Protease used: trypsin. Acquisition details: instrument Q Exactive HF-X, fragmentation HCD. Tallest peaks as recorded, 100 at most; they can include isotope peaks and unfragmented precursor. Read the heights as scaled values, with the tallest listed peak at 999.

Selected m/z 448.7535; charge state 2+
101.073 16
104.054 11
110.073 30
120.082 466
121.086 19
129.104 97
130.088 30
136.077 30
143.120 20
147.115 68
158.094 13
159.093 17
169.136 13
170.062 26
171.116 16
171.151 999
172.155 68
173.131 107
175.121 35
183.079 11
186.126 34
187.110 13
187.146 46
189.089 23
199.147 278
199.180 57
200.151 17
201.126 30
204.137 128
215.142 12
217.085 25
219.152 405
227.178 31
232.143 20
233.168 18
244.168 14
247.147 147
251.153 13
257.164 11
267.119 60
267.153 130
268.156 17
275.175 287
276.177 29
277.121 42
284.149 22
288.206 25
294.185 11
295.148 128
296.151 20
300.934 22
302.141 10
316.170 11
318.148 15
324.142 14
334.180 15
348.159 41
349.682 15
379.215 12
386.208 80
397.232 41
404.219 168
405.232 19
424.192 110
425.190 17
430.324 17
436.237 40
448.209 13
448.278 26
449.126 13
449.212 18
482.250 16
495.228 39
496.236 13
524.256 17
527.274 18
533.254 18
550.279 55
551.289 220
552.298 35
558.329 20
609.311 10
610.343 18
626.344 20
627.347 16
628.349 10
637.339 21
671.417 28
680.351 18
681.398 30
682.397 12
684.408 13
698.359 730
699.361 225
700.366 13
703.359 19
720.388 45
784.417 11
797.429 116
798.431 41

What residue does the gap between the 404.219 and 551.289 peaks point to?
The gap amounts to 147.070; the matching residue is phenylalanine (F) at residue mass 147.068.

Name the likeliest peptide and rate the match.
{"VVFFEAGK": 0.99}

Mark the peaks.
147.115 y1, 204.137 y2, 275.175 y3, 404.219 y4, 551.289 y5, 698.359 y6, 349.682 y6²⁺, 797.429 y7, 199.147 b2, 129.104 y1-H2O, 130.088 y1-NH3, 186.126 y2-H2O, 187.110 y2-NH3, 257.164 y3-H2O, 386.208 y4-H2O, 680.351 y6-H2O, 171.151 a2, 219.152 int. VF-CO, 247.147 int. VF, 267.153 int. FF-CO, 277.121 int. FE, 295.148 int. FF, 348.159 int. FEA, 424.192 int. FFE, 495.228 int. FFEA, 120.082 immonium F, 121.086 immonium F+i, 172.155 a2+i, 200.151 b2+i, 268.156 int. FF-CO+i, 276.177 y3+i, 296.151 int. FF+i, 496.236 int. FFEA+i, 699.361 y6+i, 700.366 y6+2i, 798.431 y7+i

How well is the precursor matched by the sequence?
The error is +13.5 ppm relative to the theoretical m/z of 448.7475.

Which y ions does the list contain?
y1, y2, y3, y4, y5, y6 and y7.

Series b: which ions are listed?
b2.

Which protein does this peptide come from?
Amino acid ABC transporter ATP-binding protein (KII88_01915, A0AB35FY04, Leuconostoc gelidum), residues 214 to 221; it is shared, with other genes numbering 2.